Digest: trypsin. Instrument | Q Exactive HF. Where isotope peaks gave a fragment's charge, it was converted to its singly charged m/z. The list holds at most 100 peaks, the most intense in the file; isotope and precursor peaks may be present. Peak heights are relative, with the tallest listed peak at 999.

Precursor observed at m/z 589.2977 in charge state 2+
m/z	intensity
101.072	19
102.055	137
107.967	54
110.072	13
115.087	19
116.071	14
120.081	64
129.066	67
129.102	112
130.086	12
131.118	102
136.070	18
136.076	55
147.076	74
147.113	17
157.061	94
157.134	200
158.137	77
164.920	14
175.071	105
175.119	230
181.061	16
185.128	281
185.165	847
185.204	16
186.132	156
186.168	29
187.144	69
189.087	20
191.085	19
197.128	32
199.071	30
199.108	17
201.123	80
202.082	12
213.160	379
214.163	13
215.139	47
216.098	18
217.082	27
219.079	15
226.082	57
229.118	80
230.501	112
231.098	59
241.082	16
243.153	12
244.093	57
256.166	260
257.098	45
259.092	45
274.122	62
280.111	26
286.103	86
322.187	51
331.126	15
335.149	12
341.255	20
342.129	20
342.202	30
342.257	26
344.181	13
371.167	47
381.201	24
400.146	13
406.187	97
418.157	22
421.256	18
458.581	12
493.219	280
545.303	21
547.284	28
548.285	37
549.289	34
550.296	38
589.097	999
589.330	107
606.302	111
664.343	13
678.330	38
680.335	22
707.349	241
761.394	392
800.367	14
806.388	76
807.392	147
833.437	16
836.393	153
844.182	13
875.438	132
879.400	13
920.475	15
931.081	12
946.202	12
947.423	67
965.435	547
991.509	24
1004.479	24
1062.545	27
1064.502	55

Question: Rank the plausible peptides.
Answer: IVEETLSAC(+57.02)R, confident

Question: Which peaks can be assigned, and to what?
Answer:
102.055,immonium E
175.119,y1
185.165,a2
186.168,a2 isotope
187.144,internal-TL-CO
197.128,internal-TL-H2O
201.123,internal-LS
213.160,b2
214.163,b2 isotope
215.139,internal-TL
229.118,internal-VE
231.098,internal-ET
241.082,internal-EE-H2O
259.092,internal-EE
335.149,y2
342.202,b3
344.181,internal-ETL
406.187,y3
493.219,y4
606.302,y5
707.349,y6
836.393,y7
947.423,y8-H2O
965.435,y8
1064.502,y9

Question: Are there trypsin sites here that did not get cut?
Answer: Count: 0.